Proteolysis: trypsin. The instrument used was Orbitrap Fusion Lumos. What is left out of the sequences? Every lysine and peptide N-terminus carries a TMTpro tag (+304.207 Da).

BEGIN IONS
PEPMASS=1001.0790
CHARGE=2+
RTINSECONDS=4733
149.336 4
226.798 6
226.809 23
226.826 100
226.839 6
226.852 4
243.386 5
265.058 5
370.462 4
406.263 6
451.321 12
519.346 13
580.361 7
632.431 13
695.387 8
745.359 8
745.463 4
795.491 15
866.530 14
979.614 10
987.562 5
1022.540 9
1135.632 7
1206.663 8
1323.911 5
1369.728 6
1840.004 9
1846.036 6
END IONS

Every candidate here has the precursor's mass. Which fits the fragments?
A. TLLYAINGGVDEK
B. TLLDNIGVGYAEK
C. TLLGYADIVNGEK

Pick A, TLLYAINGGVDEK. Counting the matched b and y ions gives 13 for A, 6 for B and 6 for C.

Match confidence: almost certain
What each peak is: [(406.263, "b(1)"), (451.321, "y(1)"), (519.346, "b(2)"), (580.361, "y(2)"), (632.431, "b(3)"), (695.387, "y(3)"), (795.491, "b(4)"), (866.530, "b(5)"), (979.614, "b(6)"), (1022.540, "y(7)"), (1135.632, "y(8)"), (1206.663, "y(9)"), (1369.728, "y(10)")]